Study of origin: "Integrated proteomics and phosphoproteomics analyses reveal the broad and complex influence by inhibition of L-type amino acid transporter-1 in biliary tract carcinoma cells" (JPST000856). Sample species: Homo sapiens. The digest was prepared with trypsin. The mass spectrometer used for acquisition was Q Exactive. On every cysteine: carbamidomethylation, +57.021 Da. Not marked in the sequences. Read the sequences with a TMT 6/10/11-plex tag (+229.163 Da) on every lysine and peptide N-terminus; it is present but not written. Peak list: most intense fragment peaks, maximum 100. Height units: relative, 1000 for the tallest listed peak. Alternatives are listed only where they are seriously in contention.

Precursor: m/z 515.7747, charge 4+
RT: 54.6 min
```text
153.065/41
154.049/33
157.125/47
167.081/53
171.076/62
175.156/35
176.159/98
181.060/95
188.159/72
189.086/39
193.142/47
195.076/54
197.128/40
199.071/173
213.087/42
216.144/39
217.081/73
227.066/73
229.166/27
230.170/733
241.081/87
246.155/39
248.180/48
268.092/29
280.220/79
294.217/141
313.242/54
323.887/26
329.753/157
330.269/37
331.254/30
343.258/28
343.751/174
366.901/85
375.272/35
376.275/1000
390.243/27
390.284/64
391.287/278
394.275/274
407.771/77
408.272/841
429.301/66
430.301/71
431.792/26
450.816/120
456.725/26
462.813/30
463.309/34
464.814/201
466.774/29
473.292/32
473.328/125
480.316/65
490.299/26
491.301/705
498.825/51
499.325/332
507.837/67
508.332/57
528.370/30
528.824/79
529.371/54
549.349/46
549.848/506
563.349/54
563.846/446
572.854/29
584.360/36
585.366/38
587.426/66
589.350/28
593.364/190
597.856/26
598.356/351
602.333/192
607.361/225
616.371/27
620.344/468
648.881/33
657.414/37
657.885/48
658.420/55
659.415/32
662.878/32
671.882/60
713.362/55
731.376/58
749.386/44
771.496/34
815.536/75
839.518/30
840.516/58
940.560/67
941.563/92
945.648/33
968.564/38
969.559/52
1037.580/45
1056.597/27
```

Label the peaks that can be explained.
y1 at 376.28; y2 at 491.30; y2^2 at 246.16; y3 at 620.34; y4 at 749.39; b1 at 587.43; b1^2 at 294.22; b2^2 at 343.75; b3 at 815.54; b3^2 at 408.27; b4^2 at 464.81; y2-H2O at 473.29; y3-H2O at 602.33; y4-H2O at 731.38; b5-H3PO4^2 at 499.33; b6-H3PO4^2 at 563.85; b7-H3PO4^2 at 607.36; b8-H3PO4^2 at 671.88; ES-CO internal at 189.09; ES-H2O internal at 199.07; ES internal at 217.08; cleaved tag at 230.17

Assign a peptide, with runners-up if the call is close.
KVELS(ph)ESEEDK
Confidence: 0.95
Other candidates: KVELSES(ph)EEDK, 0.05
Same sequence; the site is what is uncertain.

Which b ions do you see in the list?
b1, b2, b3 and b4.

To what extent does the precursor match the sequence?
The calculated m/z is 515.7746, so the error is +0.1 ppm.

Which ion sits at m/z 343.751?
m/z 343.751, ion b2^2, the first 2 residues (KV), charge 2+.

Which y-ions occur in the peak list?
y1, y2, y3 and y4.